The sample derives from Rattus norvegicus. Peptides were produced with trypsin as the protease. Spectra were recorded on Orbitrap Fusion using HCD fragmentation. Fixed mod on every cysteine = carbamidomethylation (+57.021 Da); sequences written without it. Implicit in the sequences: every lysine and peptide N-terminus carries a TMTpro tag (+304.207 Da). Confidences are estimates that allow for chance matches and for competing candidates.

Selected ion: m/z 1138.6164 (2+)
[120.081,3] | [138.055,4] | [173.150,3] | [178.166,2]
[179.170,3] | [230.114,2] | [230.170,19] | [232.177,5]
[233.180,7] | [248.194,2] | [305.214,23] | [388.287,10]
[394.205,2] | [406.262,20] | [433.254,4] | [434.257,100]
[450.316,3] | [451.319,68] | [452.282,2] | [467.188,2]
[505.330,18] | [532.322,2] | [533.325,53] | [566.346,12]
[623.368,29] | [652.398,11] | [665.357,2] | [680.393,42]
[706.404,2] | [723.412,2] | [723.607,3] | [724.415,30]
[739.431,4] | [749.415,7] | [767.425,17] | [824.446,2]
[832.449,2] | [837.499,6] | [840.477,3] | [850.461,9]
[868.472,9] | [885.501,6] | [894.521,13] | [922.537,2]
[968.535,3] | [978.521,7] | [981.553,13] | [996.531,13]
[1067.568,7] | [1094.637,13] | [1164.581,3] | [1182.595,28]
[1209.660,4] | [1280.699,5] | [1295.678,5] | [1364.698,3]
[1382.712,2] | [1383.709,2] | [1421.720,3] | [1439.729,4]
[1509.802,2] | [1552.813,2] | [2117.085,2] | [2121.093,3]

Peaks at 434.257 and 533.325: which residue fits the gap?
The interval measures 99.068 and matches valine (V), residue mass 99.068.

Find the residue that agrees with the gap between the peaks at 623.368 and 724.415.
The gap equals 101.047 and corresponds to threonine (T), which has a residue mass of 101.048.

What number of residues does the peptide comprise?
16 residues in total.

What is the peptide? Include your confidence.
EVFSTQADLSGITGDK (99%)

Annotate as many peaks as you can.
120.081  imm F
230.114  int TQ
305.214  tag ion
406.262  a1
434.257  b1
451.319  y1
505.330  a2
533.325  b2
566.346  y2
623.368  y3
652.398  a3
680.393  b3
706.404  y4-H2O
724.415  y4
739.431  a4
749.415  b4-H2O
767.425  b4
837.499  y5
840.477  a5
850.461  b5-H2O
868.472  b5
894.521  y6
968.535  a6
978.521  b6-H2O
981.553  y7
996.531  b6
1067.568  b7
1094.637  y8
1164.581  b8-H2O
1182.595  b8
1209.660  y9
1280.699  y10
1295.678  b9
1364.698  b10-H2O
1382.712  b10
1383.709  b10 isotope
1421.720  b11-H2O
1439.729  b11
1509.802  y12
1552.813  b12

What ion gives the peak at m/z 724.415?
The ion observed at m/z 724.415 is y4. It represents the last 4 residues (TGDK), charge 1+.

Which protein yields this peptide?
Serine protease inhibitor A3N (Serpina3n, P09006), residues 333 to 348; it is shared, with other genes numbering 2.

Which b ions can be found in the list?
b1, b2, b3, b4, b5, b6, b7, b8, b9, b10, b11 and b12.

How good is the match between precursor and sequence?
The calculated m/z comes out at 1138.6169, for an error of -0.5 ppm.